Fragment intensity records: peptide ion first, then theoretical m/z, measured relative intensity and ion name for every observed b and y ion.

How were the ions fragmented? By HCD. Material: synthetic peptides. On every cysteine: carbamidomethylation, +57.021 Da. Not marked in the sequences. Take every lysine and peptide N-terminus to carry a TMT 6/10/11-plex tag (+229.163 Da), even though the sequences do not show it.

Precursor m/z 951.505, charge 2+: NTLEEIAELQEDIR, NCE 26
175.119	12	y1
288.203	100	y2
344.213	11	b1
403.230	6	y3
445.261	9	b2
558.345	11	b3
660.331	4	y5
687.387	13	b4
773.415	12	y6
816.430	15	b5
902.458	4	y7
929.514	24	b6
973.495	11	y8
1000.551	9	b7
1086.579	8	y9
1129.594	15	b8
1215.622	8	y10
1242.678	6	b9
1344.664	7	y11
1370.736	4	b10
1457.748	4	y12
1499.779	3	b11
1614.806	23	b12

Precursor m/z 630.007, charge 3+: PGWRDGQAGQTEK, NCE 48
303.687	2	y3 2+
327.223	2	b1
363.716	8	b4 2+
376.276	100	y1
384.244	50	b2
421.230	17	b5 2+
449.740	4	b6 2+
505.318	42	y2
513.770	8	b7 2+
570.324	38	b3
577.799	7	b9 2+
606.366	35	y3
641.828	5	b10 2+
726.425	3	b4
734.425	3	y4
791.446	14	y5
841.452	6	b5
862.483	8	y6
898.473	12	b6
1154.590	3	b9
1162.590	4	y9

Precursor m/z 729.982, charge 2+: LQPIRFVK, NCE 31
343.254	95	b1
376.276	100	y1
471.313	96	b2
475.344	21	y2
494.829	21	y6 2+
542.347	21	b7 2+
558.858	21	y7 2+
622.413	23	y3
681.450	13	b4
837.551	20	b5
988.651	88	y6
1083.688	35	b7
1116.709	63	y7

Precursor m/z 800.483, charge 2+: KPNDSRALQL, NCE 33
260.160	2	y2
578.846	13	b6 2+
587.428	48	b1
614.364	2	b7 2+
670.906	7	b8 2+
687.415	100	y6
734.935	18	b9 2+
802.442	2	y7
913.551	80	b4
1013.537	39	y9

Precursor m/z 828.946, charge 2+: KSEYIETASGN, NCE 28
133.061	11	y1
190.082	9	y2
277.114	19	y3
348.151	9	y4
449.199	11	y5
540.329	25	b5 2+
578.242	5	y6
587.428	6	b1
604.850	60	b6 2+
655.374	74	b7 2+
674.460	2	b2
690.892	100	b8 2+
734.408	88	b9 2+
762.919	44	b10 2+
803.503	8	b3
854.389	1	y8
966.566	7	b4
1079.650	12	b5
1208.693	14	b6
1309.740	7	b7
1380.777	6	b8

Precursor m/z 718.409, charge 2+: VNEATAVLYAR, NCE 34
175.119	100	y1
246.156	12	y2
329.239	72	b1
409.219	13	y3
443.282	23	b2
522.303	14	y4
572.324	42	b3
621.372	6	y5
643.361	22	b4
692.409	12	y6
744.409	26	b5
793.457	18	y7
815.446	79	b6
864.494	41	y8
914.514	73	b7
993.536	17	y9
1027.599	38	b8
1107.579	63	y10
1190.662	8	b9
1261.699	13	b10

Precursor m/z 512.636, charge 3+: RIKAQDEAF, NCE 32
166.086	100	y1
193.639	7	b1 2+
237.123	24	y2
386.271	2	b1
428.810	7	b3 2+
528.358	10	b5 2+
585.872	74	b6 2+
650.393	95	b7 2+
685.911	62	b8 2+

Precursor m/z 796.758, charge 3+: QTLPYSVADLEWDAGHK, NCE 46
257.171	13	y2 2+
285.682	4	y3 2+
321.200	2	y4 2+
358.229	36	b1
376.276	60	y1
378.714	1	y5 2+
459.276	71	b2
513.335	15	y2
570.356	17	y3
572.361	100	b3
641.393	17	y4
669.413	4	b4
756.420	9	y5
832.477	15	b5
919.509	15	b6
942.500	3	y6
1018.577	1	b7
1089.614	1	b8
1204.641	4	b9

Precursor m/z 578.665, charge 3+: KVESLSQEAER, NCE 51
175.119	100	y1
188.103	1	y3 2+
294.218	21	b1 2+
304.162	7	y2
343.752	11	b2 2+
375.199	30	y3
408.273	49	b3 2+
451.789	51	b4 2+
504.241	8	y4
508.331	18	b5 2+
551.847	14	b6 2+
587.428	11	b1
615.877	4	b7 2+
632.300	4	y5
686.497	2	b2
719.332	10	y6
815.539	6	b3
902.571	5	b4
919.448	8	y8
1015.655	2	b5
1048.491	4	y9
1102.687	2	b6
1147.559	4	y10